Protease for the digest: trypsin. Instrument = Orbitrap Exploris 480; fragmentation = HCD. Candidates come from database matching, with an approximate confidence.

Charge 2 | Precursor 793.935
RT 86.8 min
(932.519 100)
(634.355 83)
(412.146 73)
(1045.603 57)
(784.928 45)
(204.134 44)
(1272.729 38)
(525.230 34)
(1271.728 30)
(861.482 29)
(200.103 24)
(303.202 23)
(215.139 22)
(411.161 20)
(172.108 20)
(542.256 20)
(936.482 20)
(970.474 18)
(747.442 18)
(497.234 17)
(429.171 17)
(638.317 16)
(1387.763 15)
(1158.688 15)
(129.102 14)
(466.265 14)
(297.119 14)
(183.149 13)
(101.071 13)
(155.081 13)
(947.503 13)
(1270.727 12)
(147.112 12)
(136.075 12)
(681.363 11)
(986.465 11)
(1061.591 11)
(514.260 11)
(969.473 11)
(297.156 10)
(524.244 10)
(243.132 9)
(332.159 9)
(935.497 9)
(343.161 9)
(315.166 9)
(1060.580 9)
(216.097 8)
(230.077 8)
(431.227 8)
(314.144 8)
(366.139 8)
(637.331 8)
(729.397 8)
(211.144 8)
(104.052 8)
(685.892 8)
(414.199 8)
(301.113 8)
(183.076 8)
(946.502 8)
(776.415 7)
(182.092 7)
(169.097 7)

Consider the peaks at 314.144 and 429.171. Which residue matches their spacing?
Taking the difference yields 115.027, in agreement with aspartate (D), residue mass 115.027.

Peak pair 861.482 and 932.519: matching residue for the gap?
Between the peaks lies a gap of 71.037, matching alanine (A), for which the residue mass is 71.037.

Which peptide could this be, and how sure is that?
QANDLIANLPAYVGK
Match confidence: 0.90

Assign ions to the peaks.
y1	147.112
y2	204.134
y3	303.202
y4	466.265
y6	634.355
y7	747.442
y8	861.482
y9	932.519
y10	1045.603
y11	1158.688
y13	1387.763
b2	200.103
b3	314.144
b4	429.171
b5	542.256
y1-H2O	129.102
b2-H2O	182.092
b2-NH3	183.076
b3-NH3	297.119
b4-H2O	411.161
b4-NH3	412.146
b5-H2O	524.244
b5-NH3	525.230
b6-H2O	637.331
b6-NH3	638.317
b9-H2O	935.497
b9-NH3	936.482
a1	101.071
a2	172.108
a5	514.260
precursor-H2O^2	784.928
PA internal	169.097
LP-CO internal	183.149
LP internal	211.144
ND internal	230.077
AND internal	301.113
PAY internal	332.159
NDL internal	343.161
ANDL internal	414.199
PAYV internal	431.227
immonium Y	136.075

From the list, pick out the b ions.
b2, b3, b4 and b5.